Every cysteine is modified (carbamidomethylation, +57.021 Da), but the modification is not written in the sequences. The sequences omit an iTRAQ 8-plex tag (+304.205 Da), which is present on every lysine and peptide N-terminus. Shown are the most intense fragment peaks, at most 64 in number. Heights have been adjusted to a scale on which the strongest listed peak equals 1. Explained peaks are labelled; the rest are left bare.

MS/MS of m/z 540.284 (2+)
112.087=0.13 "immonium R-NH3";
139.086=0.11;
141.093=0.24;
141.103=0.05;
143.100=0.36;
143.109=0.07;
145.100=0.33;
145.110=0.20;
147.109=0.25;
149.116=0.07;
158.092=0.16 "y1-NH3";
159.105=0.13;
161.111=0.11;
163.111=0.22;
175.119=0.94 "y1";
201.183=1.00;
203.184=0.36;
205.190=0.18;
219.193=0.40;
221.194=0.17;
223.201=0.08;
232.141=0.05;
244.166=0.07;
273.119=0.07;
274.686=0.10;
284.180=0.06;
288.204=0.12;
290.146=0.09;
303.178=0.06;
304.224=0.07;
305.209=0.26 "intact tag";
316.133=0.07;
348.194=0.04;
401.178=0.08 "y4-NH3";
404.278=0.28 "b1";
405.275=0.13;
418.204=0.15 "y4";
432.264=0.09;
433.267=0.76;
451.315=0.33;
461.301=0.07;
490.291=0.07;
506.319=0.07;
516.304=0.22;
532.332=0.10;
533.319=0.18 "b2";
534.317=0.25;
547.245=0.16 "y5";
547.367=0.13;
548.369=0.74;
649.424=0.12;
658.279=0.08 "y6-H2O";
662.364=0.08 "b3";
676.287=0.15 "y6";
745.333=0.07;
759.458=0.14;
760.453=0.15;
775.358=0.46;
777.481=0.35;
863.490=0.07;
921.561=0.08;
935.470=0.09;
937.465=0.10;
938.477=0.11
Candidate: VEEGGER 0.85
Modified residues: only the fixed ones
Matched intensity: 21%
Cleavages seen: 4 of 6
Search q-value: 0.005
Protein match: Electrogenic sodium bicarbonate cotransporter 4 (SLC4A5, Q9BY07)
Protein's organism: Homo sapiens
Observed mass: 1078.553 Da

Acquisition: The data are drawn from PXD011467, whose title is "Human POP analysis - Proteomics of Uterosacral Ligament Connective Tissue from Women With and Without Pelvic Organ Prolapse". The sample under study is from Homo sapiens. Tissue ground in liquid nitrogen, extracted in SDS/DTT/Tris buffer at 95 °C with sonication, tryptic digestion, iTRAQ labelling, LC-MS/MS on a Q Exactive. Sample conditions: material: uterosacral ligament connective tissue. Enzyme used for proteolysis: trypsin. What were the spectra measured on? Q Exactive.